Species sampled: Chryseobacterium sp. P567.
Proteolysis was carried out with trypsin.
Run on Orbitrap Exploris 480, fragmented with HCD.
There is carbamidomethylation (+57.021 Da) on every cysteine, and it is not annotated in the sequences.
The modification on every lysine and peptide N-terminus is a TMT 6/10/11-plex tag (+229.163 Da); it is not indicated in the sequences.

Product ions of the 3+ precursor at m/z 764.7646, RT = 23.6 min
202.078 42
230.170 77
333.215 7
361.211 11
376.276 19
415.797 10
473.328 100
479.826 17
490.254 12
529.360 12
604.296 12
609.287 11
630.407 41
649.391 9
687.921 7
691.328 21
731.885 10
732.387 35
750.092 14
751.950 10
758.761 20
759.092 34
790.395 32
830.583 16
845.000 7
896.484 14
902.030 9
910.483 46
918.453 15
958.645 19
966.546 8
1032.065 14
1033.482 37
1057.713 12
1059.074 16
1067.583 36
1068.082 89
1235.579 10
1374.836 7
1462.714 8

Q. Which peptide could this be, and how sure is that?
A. MENSVQDTTVQKPK
Conf.: 0.99
Other possibilities: n/a

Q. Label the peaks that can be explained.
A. 230.17 (whole tag), 333.22 (a1+), 361.21 (b1+), 376.28 (y1+), 415.80 (y3++), 473.33 (y2+), 479.83 (y4++), 490.25 (b2+), 529.36 (y5++), 604.30 (b3+), 630.41 (y7++), 687.92 (y8++), 691.33 (b4+), 751.95 (y9++), 758.76 (precursor-H2O+++), 759.09 (precursor-NH3+++), 790.40 (b5+), 830.58 (y3+), 845.00 (y11++), 902.03 (y12++), 910.48 (b12++), 918.45 (b6+), 958.65 (y4+), 966.55 (y13++), 1033.48 (b7+), 1057.71 (y5+), 1235.58 (b9+), 1374.84 (y8+), 1462.71 (b11+)